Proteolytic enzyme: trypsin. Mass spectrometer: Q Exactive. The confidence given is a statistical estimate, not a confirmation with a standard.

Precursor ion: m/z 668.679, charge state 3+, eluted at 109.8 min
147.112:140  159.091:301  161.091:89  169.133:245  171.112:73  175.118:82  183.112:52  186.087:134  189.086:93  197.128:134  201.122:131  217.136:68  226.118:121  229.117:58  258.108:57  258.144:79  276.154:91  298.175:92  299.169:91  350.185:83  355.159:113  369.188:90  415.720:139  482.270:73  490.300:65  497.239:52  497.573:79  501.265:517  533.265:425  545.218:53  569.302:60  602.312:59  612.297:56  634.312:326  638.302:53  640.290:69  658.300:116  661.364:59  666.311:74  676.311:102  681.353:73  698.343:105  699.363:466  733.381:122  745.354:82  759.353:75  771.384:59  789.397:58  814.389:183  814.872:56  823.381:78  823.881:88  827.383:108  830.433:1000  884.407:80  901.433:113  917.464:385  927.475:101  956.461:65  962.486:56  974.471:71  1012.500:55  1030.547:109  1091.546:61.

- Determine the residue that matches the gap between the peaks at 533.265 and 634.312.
  The gap amounts to 101.047; the matching residue is threonine (T) at residue mass 101.048.

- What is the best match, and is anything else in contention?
    TSSADTILGQLSPVTPSSSR: firm

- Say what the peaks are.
  161.091: a2; 175.118: y1; 189.086: b2; 258.108: b3-18; 298.175: internal LSP; 299.169: internal LGQ; 415.720: y8^2; 533.265: y5; 545.218: b6-18; 634.312: y6; 658.300: b7-18; 676.311: b7; 733.381: y7; 771.384: b8-18; 789.397: b8; 830.433: y8; 917.464: y9; 956.461: b10-18; 974.471: b10; 1030.547: y10

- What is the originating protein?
  Uncharacterized LOC115588455 (LOC115588455, A0A671TVD5), residues 30 to 49.

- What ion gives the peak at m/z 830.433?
  The peak at m/z 830.433 is assigned to y8, which represents the last 8 residues (PVTPSSSR), charge 1+.

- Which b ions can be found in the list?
  b2, b7, b8 and b10.

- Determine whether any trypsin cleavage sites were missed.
  Zero missed sites.